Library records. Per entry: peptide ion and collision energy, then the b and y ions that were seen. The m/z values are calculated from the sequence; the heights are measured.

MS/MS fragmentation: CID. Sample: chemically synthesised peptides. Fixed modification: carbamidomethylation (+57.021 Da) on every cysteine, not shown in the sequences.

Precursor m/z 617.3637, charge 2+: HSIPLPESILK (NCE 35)
225.098 <209> = b2
260.197 <21> = y2
323.190 <2> = b6^2+
338.182 <186> = b3
343.708 <1> = y6^2+
373.281 <5> = y3
387.711 <3> = b7^2+
400.250 <1> = y7^2+
431.227 <6> = b8^2+
435.235 <4> = b4
448.776 <15> = y8^2+
460.313 <66> = y4
487.769 <4> = b9^2+
505.318 <7> = y9^2+
544.311 <4> = b10^2+
548.319 <44> = b5
548.834 <44> = y10^2+
589.356 <78> = y5
645.372 <1> = b6
686.408 <102> = y6
774.414 <37> = b7
799.492 <16> = y7
861.446 <15> = b8
896.545 <999> = y8
974.531 <43> = b9
1009.629 <283> = y9
1087.615 <55> = b10
1096.661 <177> = y10

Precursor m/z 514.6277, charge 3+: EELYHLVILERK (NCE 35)
147.113 <5> = y1
152.111 <68> = y2^2+
216.632 <8> = y3^2+
259.092 <39> = b2
273.174 <218> = y4^2+
303.214 <227> = y2
336.653 <10> = b5^2+
372.177 <17> = b3
379.250 <80> = y6^2+
393.195 <6> = b6^2+
432.257 <440> = y3
435.792 <230> = y7^2+
442.729 <33> = b7^2+
499.271 <28> = b8^2+
535.240 <7> = b4
545.341 <839> = y4
585.853 <873> = y9^2+
620.335 <39> = b10^2+
642.395 <999> = y10^2+
658.425 <831> = y5
672.299 <19> = b5
698.385 <227> = b11^2+
706.917 <32> = y11^2+
757.493 <57> = y6
785.383 <7> = b6
870.577 <21> = y7
884.451 <9> = b7
997.535 <2> = b8
1007.636 <1> = y8
1110.619 <1> = b9
1239.662 <1> = b10

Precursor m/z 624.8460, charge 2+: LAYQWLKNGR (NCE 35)
175.119 <3> = y1
185.128 <12> = b2
232.140 <37> = y2
294.185 <28> = y5^2+
346.183 <230> = y3
348.192 <40> = b3
387.224 <37> = y6^2+
451.254 <106> = y7^2+
452.258 <11> = b7^2+
474.278 <391> = y4
476.250 <57> = b4
509.279 <6> = b8^2+
532.785 <999> = y8^2+
537.790 <40> = b9^2+
568.304 <381> = y9^2+
587.362 <491> = y5
662.330 <113> = b5
773.442 <712> = y6
775.414 <117> = b6
901.500 <225> = y7
903.509 <22> = b7
1017.552 <29> = b8
1064.564 <112> = y8
1074.573 <40> = b9
1135.601 <8> = y9

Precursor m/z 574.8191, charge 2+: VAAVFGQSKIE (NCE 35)
171.113 <29> = b2
242.150 <137> = b3
261.145 <277> = y2
331.179 <1> = y6^2+
341.218 <157> = b4
389.239 <137> = y3
404.714 <13> = y7^2+
444.751 <155> = b9^2+
454.248 <16> = y8^2+
476.271 <95> = y4
488.287 <182> = b5
489.766 <80> = y9^2+
501.293 <329> = b10^2+
525.285 <8> = y10^2+
545.308 <42> = b6
604.330 <44> = y5
661.352 <353> = y6
673.367 <80> = b7
760.399 <82> = b8
808.420 <552> = y7
888.494 <999> = b9
907.488 <90> = y8
978.525 <122> = y9
1001.578 <619> = b10
1049.563 <9> = y10

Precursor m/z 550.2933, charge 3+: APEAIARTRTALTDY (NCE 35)
169.097 <11> = b2
182.081 <63> = y1
297.108 <41> = y2
298.140 <32> = b3
355.203 <4> = b7^2+
369.177 <109> = b4
398.156 <14> = y3
420.217 <2> = y7^2+
470.740 <4> = y8^2+
482.261 <9> = b5
511.240 <16> = y4
534.301 <10> = b10^2+
553.298 <1> = b6
569.820 <37> = b11^2+
582.277 <1> = y5
584.309 <32> = y10^2+
626.362 <69> = b12^2+
640.852 <74> = y11^2+
676.886 <261> = b13^2+
683.325 <3> = y6
709.399 <2> = b7
734.399 <999> = b14^2+
740.891 <311> = y13^2+
789.418 <74> = y14^2+
810.447 <1> = b8
839.426 <2> = y7
940.473 <1> = y8
966.548 <1> = b9

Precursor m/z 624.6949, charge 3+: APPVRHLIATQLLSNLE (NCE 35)
261.145 <59> = y2
261.163 <59> = b5^2+
329.693 <1> = b6^2+
365.218 <1> = b4
375.187 <22> = y3
386.235 <16> = b7^2+
442.777 <49> = b8^2+
462.219 <111> = y4
478.295 <26> = b9^2+
521.319 <5> = b5
528.819 <40> = b10^2+
575.304 <15> = y5
592.849 <92> = b11^2+
649.391 <184> = b12^2+
658.378 <3> = b6
676.383 <1> = y12^2+
688.388 <14> = y6
705.933 <514> = b13^2+
749.449 <229> = b14^2+
754.433 <1> = y13^2+
771.462 <9> = b7
803.967 <4> = y14^2+
806.470 <999> = b15^2+
816.446 <13> = y7
852.494 <48> = y15^2+
863.012 <743> = b16^2+
884.547 <6> = b8
917.494 <6> = y8
955.584 <4> = b9
988.531 <9> = y9
1056.631 <2> = b10
1101.615 <3> = y10
1184.690 <1> = b11
1214.699 <1> = y11
1297.774 <1> = b12
1410.858 <1> = b13

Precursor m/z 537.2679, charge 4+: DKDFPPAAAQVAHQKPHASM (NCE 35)
180.082 <2> = b3^2+
223.097 <3> = y4^2+
224.116 <2> = y6^3+
237.090 <17> = y2
244.129 <19> = b2
302.142 <89> = b5^2+
308.127 <10> = y3
312.489 <14> = y8^3+
350.669 <288> = b6^2+
359.156 <15> = b3
369.191 <4> = y10^3+
386.187 <160> = b7^2+
399.700 <35> = y7^2+
411.877 <51> = y11^3+
421.706 <205> = b8^2+
435.556 <78> = y12^3+
445.186 <39> = y4
450.226 <15> = b13^3+
457.224 <86> = b9^2+
459.235 <213> = y13^3+
468.229 <60> = y8^2+
482.914 <11> = y14^3+
492.913 <29> = b14^3+
503.748 <142> = y9^2+
506.225 <411> = b4
515.265 <280> = y15^3+
521.254 <133> = b10^2+
542.239 <23> = y5
547.616 <304> = y16^3+
553.282 <70> = y10^2+
570.788 <59> = b11^2+
596.638 <41> = y17^3+
603.277 <242> = b5
606.306 <35> = b12^2+
613.648 <96> = b17^3+
617.311 <286> = y11^2+
637.327 <119> = b18^3+
652.830 <482> = y12^2+
666.338 <272> = b19^3+
670.334 <27> = y6
688.349 <999> = y13^2+
700.330 <16> = b6
723.867 <670> = y14^2+
738.865 <18> = b14^2+
771.367 <101> = b7
772.394 <842> = y15^2+
798.393 <16> = y7
802.913 <13> = b15^2+
820.920 <38> = y16^2+
842.404 <38> = b8
851.439 <3> = b16^2+
894.454 <4> = y17^2+
913.441 <21> = b9
935.452 <5> = y8
955.487 <2> = b18^2+
1006.489 <1> = y9
1041.500 <8> = b10
1140.568 <1> = b11

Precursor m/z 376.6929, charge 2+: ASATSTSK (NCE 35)
147.113 <118> = y1
159.076 <319> = b2
211.616 <40> = y4^2+
230.114 <92> = b3
234.145 <41> = y2
262.140 <92> = y5^2+
331.161 <149> = b4
335.193 <94> = y3
341.174 <236> = y7^2+
418.193 <38> = b5
422.225 <147> = y4
519.241 <17> = b6
523.272 <363> = y5
594.309 <999> = y6
606.273 <60> = b7
681.341 <103> = y7